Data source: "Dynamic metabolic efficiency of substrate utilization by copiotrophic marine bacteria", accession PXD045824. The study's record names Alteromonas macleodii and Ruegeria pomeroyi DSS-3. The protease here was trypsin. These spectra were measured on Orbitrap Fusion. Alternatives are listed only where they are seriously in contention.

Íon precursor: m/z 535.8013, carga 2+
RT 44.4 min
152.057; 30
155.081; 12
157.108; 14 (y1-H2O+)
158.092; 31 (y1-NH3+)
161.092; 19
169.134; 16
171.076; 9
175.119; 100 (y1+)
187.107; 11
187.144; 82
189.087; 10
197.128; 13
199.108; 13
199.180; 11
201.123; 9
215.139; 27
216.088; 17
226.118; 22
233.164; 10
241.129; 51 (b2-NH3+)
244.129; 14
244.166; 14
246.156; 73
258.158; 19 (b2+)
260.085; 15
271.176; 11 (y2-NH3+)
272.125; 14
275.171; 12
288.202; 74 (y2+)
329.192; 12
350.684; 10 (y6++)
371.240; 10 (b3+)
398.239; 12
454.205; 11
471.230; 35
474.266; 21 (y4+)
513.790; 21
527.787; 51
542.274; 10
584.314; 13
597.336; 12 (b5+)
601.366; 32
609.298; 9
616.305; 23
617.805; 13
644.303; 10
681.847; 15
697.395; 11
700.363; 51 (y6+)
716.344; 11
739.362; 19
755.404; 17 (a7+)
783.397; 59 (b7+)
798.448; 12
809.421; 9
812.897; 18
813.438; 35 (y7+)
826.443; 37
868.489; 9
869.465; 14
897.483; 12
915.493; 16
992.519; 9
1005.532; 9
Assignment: TRIPEGELR, near certain, 99%
Mods: none | Chemical formula: C45H79N15O15 | Theoretical neutral mass: 1069.5880 Da | Error: +0.0 ppm | Explained intensity: 36% | Organism: Ruegeria pomeroyi | Precursor neutral mass: 1069.588 Da
Likely interfering peptide: RQADLLEAR, charge 2, m/z 536.30; its peaks: y2+ 246.156; b4+ 471.230; b5+ 584.314; y5+ 601.366; b6+ 697.395; b7+ 826.443; b8+ 897.483; y8+ 915.493